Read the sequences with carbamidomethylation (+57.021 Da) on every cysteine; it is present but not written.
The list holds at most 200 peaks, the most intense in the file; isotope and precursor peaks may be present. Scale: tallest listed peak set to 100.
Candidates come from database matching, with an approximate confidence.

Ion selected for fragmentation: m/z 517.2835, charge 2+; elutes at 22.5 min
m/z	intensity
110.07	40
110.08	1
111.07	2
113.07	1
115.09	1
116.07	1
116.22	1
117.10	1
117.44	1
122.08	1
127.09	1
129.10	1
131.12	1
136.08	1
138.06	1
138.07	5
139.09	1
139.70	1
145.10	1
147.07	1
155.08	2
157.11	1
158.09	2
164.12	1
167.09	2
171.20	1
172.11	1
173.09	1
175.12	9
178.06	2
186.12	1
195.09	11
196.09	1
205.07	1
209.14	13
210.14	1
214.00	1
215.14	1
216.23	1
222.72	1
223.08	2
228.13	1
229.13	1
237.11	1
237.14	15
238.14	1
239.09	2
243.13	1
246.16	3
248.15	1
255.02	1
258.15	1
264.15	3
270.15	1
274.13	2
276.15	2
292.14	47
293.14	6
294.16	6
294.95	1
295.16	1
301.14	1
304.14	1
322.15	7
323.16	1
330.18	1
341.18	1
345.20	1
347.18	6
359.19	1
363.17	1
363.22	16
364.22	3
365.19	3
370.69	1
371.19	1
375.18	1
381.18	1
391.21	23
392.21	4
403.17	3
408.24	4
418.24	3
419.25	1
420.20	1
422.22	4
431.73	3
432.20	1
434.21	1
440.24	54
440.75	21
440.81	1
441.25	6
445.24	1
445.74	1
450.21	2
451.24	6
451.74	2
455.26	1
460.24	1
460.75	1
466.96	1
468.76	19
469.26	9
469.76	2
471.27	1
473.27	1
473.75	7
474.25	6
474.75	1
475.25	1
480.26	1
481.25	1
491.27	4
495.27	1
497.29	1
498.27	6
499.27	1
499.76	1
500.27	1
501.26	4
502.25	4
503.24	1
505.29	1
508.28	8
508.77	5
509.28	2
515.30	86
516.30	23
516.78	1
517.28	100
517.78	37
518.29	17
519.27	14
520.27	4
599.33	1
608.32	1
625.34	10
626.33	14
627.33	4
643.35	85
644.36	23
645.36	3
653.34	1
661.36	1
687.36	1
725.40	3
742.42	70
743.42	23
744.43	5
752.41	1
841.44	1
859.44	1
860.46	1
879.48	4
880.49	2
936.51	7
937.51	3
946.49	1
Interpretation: PGHVQPATAR
Match confidence: confident, 99%
Formula: C44H72N16O13; Intensity explained: 91%; Cleavages seen: 9 of 9; Protein match: Protein Hook homolog 3 (HOOK3, Q86VS8); Position in protein: 709-718; Neutral mass: 1032.552 Da; Residues whose order the peaks leave open: none
Peak annotations: 110.07 -> imm H; 111.07 -> imm H M+1; 127.09 -> a2; 145.10 -> internal-AT-CO; 155.08 -> b2; 157.11 -> y1-H2O; 158.09 -> y1-NH3; 167.09 -> internal-GH-CO; 173.09 -> internal-AT; 175.12 -> y1; 195.09 -> internal-GH; 196.09 -> internal-GH M+1; 209.14 -> internal-HV-CO; 210.14 -> internal-HV-CO M+1; 228.13 -> internal-VQ; 229.13 -> y2-NH3; 237.14 -> internal-HV; 238.14 -> internal-HV M+1; 246.16 -> y2; 264.15 -> a3; 270.15 -> internal-PAT; 274.13 -> b3-H2O; 292.14 -> b3; 293.14 -> b3 M+1; 294.16 -> internal-GHV; 330.18 -> y3-NH3; 341.18 -> internal-PATA; 363.22 -> a4; 364.22 -> a4 M+1; 365.19 -> internal-HVQ; 391.21 -> b4; 392.21 -> b4 M+1; 418.24 -> y4; 419.25 -> y4 M+1; 422.22 -> internal-GHVQ; 431.73 -> y8-NH3^2; 440.24 -> y8^2; 440.75 -> y8^2 M+1; 441.25 -> y8^2 M+2; 460.24 -> y9-NH3^2; 468.76 -> y9^2; 469.26 -> y9^2 M+1; 469.76 -> y9^2 M+2; 491.27 -> a5; 497.29 -> y5-H2O; 498.27 -> y5-NH3; 499.27 -> y5-NH3 M+1; 501.26 -> b5-H2O; 502.25 -> b5-NH3; 508.28 -> p-H2O^2; 508.77 -> p-H2O^2 M+1; 515.30 -> y5; 516.30 -> y5 M+1; 517.28 -> p^2; 517.78 -> p^2 M+1; 518.29 -> p^2 M+2; 519.27 -> b5; 520.27 -> b5 M+1; 625.34 -> y6-H2O; 626.33 -> y6-NH3; 627.33 -> y6-NH3 M+1; 643.35 -> y6; 644.36 -> y6 M+1; 645.36 -> y6 M+2; 687.36 -> b7; 725.40 -> y7-NH3; 742.42 -> y7; 743.42 -> y7 M+1; 744.43 -> y7 M+2; 841.44 -> b9-H2O; 859.44 -> b9; 879.48 -> y8; 880.49 -> y8 M+1; 936.51 -> y9; 937.51 -> y9 M+1

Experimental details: The sample under study is from Homo sapiens. Fragmented by HCD.